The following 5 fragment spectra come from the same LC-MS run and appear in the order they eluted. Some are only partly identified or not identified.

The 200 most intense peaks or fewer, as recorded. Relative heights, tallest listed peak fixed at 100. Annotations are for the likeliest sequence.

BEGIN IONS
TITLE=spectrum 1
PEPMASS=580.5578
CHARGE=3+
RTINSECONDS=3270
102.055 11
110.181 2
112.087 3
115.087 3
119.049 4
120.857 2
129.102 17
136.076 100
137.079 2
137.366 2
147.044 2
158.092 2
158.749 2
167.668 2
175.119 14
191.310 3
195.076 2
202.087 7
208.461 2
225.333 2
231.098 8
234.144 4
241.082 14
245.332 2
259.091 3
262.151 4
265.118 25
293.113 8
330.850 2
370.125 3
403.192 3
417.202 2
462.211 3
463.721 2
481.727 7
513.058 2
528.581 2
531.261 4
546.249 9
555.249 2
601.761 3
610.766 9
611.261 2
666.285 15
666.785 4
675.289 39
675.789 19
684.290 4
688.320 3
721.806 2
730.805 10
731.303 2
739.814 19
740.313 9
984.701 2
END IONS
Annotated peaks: a1 = 102.055 | imm(R-NH3) = 112.087 | y1-NH3 = 158.092 | y1 = 175.119 | a2 = 231.098 | b2-H2O = 241.082 | b2 = 259.091 | y2 = 262.151
ID: EEVTS(+79.97)EPGGTS(+79.97)IMSR
Match probability: 25%
Alternative assignments: EEVTS(+79.97)EPGGT(+79.97)SIMSR [10%]; EEVTSEPGGT(+79.97)S(+79.97)IMSR [10%]; EEVT(+79.97)SEPGGTS(+79.97)IMSR [5%]
The doubt is over which residue is modified.

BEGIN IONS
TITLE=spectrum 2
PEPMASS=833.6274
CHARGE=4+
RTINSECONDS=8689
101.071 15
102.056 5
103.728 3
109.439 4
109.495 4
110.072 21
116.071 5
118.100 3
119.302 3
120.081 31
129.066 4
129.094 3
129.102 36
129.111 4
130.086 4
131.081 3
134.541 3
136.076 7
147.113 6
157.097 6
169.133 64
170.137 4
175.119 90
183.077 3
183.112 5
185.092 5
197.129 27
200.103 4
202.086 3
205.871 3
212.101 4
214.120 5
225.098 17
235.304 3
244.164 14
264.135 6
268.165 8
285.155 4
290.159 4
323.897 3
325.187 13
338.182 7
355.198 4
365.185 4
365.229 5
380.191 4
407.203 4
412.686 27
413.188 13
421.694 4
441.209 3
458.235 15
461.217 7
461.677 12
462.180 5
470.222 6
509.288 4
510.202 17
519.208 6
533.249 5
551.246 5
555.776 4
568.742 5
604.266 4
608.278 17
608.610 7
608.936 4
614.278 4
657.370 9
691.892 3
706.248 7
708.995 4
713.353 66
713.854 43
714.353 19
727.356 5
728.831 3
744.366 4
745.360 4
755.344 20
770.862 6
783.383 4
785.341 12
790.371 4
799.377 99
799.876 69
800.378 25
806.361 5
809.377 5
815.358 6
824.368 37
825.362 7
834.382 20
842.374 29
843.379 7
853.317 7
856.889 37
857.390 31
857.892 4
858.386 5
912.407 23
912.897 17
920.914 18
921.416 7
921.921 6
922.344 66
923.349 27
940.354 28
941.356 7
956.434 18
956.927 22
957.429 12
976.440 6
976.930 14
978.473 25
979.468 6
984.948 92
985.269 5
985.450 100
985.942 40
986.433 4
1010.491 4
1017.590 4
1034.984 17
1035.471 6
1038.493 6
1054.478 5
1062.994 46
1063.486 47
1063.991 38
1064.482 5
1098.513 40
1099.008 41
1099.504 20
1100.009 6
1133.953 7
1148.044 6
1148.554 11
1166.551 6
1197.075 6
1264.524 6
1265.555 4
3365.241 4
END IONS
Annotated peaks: imm(Q) = 101.071 | imm(H) = 110.072 | imm(F) = 120.081 | internal AG = 129.066 | internal GV-CO = 129.102 | imm(Y) = 136.076 | internal GV = 157.097 | internal PV-CO = 169.133 | internal PV-CO isotope = 170.137 | y1 = 175.119 | internal SP = 185.092 | internal PV = 197.129 | internal AQ = 200.103 | internal GVG = 214.120 | b2 = 225.098 | internal PVA = 268.165 | internal AGVG = 285.155 | internal PVAG = 325.187 | b3 = 338.182 | internal SPVA = 355.198 | b4-H3PO4 = 407.203 | b9-H3PO4^2+ = 421.694 | y8^2+ = 441.209 | y4 = 458.235 | b9-H2O^2+ = 461.677 | b9-H2O^2+ isotope = 462.180 | b10-H3PO4^2+ = 470.222 | b10-H2O^2+ = 510.202 | b10^2+ = 519.208 | y14^3+ = 533.249 | b11^2+ = 568.742 | b12^2+ = 604.266 | b7-H3PO4 = 608.278 | y16^3+ = 614.278 | b7 = 706.248 | y20^3+ = 708.995 | y12^2+ = 713.353 | y12^2+ isotope = 713.854 | y12^2+ 2nd isotope = 714.353 | y7 = 744.366 | b8-H3PO4 = 755.344 | y13^2+ = 770.862 | b23^3+ = 785.341 | y14-H2O^2+ = 790.371 | y14^2+ = 799.377 | y14^2+ isotope = 799.876 | y14^2+ 2nd isotope = 800.378 | b9-H3PO4 = 842.374 | b9-H3PO4 isotope = 843.379 | b8 = 853.317 | y15^2+ = 856.889 | y15^2+ isotope = 857.390 | y15^2+ 2nd isotope = 857.892 | y16-NH3^2+ = 912.407 | y16^2+ = 920.914 | y16^2+ isotope = 921.416 | y16^2+ 2nd isotope = 921.921 | b9-H2O = 922.344 | b9-H2O isotope = 923.349 | b9 = 940.354 | b9 isotope = 941.356 | y17^2+ = 956.434 | y18-NH3^2+ = 976.440 | y9 = 978.473 | y18^2+ = 984.948 | y18^2+ isotope = 985.450 | b11-H3PO4 = 1038.493 | y20-NH3^2+ = 1054.478 | y20^2+ = 1062.994 | y20^2+ isotope = 1063.486 | y20^2+ 2nd isotope = 1063.991 | y21^2+ = 1098.513 | y21^2+ isotope = 1099.008 | y21^2+ 2nd isotope = 1099.504 | y21^2+ 3rd isotope = 1100.009 | y22^2+ = 1148.044 | y22^2+ isotope = 1148.554 | b13-H3PO4 = 1166.551 | b13 = 1264.524
ID: HSLS(+79.97)SGGFSPVAGVGAQDGDYQRPHSAQPADR
Match probability: 65%
Alternative assignments: HSLSS(+79.97)GGFSPVAGVGAQDGDYQRPHSAQPADR [35%]
The doubt is over which residue is modified.
Protein's organism: Homo sapiens

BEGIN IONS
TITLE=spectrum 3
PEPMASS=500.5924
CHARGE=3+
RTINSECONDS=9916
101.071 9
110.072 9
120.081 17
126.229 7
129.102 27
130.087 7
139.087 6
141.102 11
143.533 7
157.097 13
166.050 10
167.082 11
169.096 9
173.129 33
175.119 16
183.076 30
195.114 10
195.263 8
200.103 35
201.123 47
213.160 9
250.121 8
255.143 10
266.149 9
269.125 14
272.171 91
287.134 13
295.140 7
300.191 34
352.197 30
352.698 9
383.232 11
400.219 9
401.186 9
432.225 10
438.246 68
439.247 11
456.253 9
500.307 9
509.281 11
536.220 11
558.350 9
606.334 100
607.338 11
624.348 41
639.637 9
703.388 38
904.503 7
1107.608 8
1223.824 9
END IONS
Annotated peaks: imm(Q) = 101.071 | internal PA-CO = 141.102 | internal PA = 169.096 | internal SL-CO = 173.129 | y1 = 175.119 | b2-NH3 = 183.076 | internal PP = 195.114 | b2 = 200.103 | internal SL = 201.123 | internal LV = 213.160 | y2-NH3 = 255.143 | internal PPA = 266.149 | b3-H2O = 269.125 | y2 = 272.171 | b3 = 287.134 | internal SLV = 300.191 | y7-H3PO4^2+ = 352.197 | y7-H3PO4^2+ isotope = 352.698 | b4 = 400.219 | y7^2+ = 401.186 | y4-H3PO4 = 438.246 | y4-H3PO4 isotope = 439.247 | y5-H3PO4 = 509.281 | y4 = 536.220 | y6-H3PO4 = 606.334 | y6-H3PO4 isotope = 607.338 | y7-H3PO4 = 703.388
ID: AQSLVISPPAPS(+79.97)PR
Match probability: 99%
Protein's organism: Homo sapiens

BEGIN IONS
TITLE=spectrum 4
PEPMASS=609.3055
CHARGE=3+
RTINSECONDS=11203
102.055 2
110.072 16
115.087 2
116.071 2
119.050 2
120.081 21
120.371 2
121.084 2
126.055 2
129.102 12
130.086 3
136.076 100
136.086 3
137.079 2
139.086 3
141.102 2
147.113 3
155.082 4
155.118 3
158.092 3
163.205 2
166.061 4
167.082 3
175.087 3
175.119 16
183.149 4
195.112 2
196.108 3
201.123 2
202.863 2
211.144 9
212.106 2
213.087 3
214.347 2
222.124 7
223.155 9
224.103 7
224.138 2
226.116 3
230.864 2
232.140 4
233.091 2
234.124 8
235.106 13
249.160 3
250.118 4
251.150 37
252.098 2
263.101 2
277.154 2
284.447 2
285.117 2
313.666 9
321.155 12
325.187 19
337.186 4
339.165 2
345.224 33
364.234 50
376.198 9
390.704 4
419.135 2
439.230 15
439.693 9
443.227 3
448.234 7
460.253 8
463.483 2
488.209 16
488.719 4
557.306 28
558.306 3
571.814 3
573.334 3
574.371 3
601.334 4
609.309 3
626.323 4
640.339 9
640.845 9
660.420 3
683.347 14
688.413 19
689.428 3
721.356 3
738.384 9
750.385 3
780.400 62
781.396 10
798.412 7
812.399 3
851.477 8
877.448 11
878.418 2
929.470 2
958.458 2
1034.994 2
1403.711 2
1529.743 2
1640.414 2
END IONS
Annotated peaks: imm(H) = 110.072 | imm(Y) = 136.076 | imm(Y) isotope = 137.079 | internal PG = 155.082 | y1-NH3 = 158.092 | y1 = 175.119 | internal LP-CO = 183.149 | internal PP = 195.112 | internal LP = 211.144 | internal PD = 213.087 | a2 = 223.155 | y2 = 232.140 | b2 = 251.150 | y6-H3PO4^2+ = 313.666 | internal PLN = 325.187 | y3 = 345.224 | b3 = 364.234 | y8-H3PO4^2+ = 390.704 | internal PPGS(+79.97) = 419.135 | y9-H3PO4^2+ = 439.230 | y8^2+ = 439.693 | y4-NH3 = 443.227 | y4 = 460.253 | y5 = 557.306 | y5 isotope = 558.306 | b5 = 574.371 | y6-H3PO4 = 626.323 | a6 = 660.420 | y7-H3PO4 = 683.347 | b6 = 688.413 | y8-H3PO4 = 780.400 | y8-H3PO4 isotope = 781.396 | b7 = 851.477 | y9-H3PO4 = 877.448
ID: IHLPLNYPPGS(+79.97)PDLGR
Match probability: 99%
Protein's organism: Homo sapiens

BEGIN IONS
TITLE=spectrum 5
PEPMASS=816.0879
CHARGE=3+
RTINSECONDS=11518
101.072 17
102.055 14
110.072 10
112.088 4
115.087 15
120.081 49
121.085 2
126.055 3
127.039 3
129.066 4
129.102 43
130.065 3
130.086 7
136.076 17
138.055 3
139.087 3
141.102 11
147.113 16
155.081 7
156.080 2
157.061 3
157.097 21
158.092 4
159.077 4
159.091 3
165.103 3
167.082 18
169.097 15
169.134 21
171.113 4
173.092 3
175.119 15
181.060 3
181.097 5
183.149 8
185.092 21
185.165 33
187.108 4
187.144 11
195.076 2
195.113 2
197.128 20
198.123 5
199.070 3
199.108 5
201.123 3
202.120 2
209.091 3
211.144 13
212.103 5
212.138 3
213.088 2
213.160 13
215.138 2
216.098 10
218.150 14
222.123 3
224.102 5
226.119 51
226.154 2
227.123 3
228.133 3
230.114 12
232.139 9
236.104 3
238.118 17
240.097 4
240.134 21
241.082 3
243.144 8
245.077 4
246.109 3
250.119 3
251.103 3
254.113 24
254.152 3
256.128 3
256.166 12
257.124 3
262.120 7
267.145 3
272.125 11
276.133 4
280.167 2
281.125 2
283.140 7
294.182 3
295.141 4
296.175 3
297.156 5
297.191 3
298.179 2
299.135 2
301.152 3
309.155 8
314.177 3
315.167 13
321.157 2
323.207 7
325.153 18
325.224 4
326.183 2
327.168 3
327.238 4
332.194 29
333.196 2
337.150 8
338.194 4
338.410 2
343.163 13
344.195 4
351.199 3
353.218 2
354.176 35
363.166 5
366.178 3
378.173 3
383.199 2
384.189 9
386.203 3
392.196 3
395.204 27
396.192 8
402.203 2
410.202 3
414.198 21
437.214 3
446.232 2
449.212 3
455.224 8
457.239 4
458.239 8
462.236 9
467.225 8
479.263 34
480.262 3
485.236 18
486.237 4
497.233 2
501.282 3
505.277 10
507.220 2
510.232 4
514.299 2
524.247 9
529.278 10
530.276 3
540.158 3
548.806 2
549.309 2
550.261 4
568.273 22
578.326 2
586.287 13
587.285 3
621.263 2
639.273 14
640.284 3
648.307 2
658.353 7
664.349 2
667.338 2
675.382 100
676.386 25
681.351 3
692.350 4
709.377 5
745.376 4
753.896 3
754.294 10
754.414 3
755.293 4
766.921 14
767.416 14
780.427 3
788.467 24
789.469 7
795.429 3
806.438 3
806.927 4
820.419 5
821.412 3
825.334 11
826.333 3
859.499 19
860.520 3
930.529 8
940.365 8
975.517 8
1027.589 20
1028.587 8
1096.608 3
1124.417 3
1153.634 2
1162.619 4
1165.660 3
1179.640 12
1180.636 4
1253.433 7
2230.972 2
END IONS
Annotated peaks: imm(Q) = 101.072 | imm(F) = 120.081 | imm(F) isotope = 121.085 | y1-H2O = 129.102 | y1-NH3 = 130.086 | y1 = 147.113 | a2 = 185.165 | y2-NH3 = 201.123 | internal SAA-H2O = 212.103 | b2 = 213.160 | y2 = 218.150 | internal SAA = 230.114 | y4^2+ = 240.134 | internal SSA = 246.109 | internal PSS-H2O = 254.113 | internal AAL = 256.166 | internal PSS = 272.125 | internal SAAA = 301.152 | internal TPQ-H2O = 309.155 | y3-NH3 = 315.167 | internal TPQ = 327.168 | y3 = 332.194 | y3 isotope = 333.196 | y6^2+ = 338.194 | internal PSSA = 343.163 | internal PVF = 344.195 | internal PAAL = 353.218 | internal PQQ = 354.176 | internal PSSAA = 414.198 | internal TPQQ = 455.224 | internal PVFN = 458.239 | y4-NH3 = 462.236 | y4 = 479.263 | y4 isotope = 480.262 | internal PSSAAA = 485.236 | internal PSSAAA isotope = 486.237 | y10^2+ = 514.299 | internal PVFNA = 529.278 | y11-H3PO4^2+ = 548.806 | y11-H3PO4^2+ isotope = 549.309 | y5 = 578.326 | y6-NH3 = 658.353 | y6 = 675.382 | y6 isotope = 676.386 | b9-H2O = 780.427 | y7 = 788.467 | y7 isotope = 789.469 | y8 = 859.499 | y9 = 930.529 | y10 = 1027.589 | y10 isotope = 1028.587 | y11-H3PO4 = 1096.608
ID: VLPSSAAATPQQTS(+79.97)PAALPVFNAK
Match probability: 55%
Alternative assignments: VLPSSAAATPQQT(+79.97)SPAALPVFNAK [20%]; VLPSSAAAT(+79.97)PQQTSPAALPVFNAK [10%]
The doubt is over which residue is modified.
Protein's organism: Homo sapiens

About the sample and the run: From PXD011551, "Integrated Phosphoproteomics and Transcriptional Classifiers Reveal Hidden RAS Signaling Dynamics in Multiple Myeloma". The sample comes from Homo sapiens. Phosphoproteomics of human multiple myeloma cell lines to study RAS-related signaling. Here two lines, MM.1S and AMO-1, are profiled in three biological replicates each, label-free. The sample: health: multiple myeloma; strain: MM.1S; extract: phosphopeptide enrichment (Fe3+-IMAC). Proteolysis was carried out with trypsin. Data were collected with HCD fragmentation on Q Exactive Plus.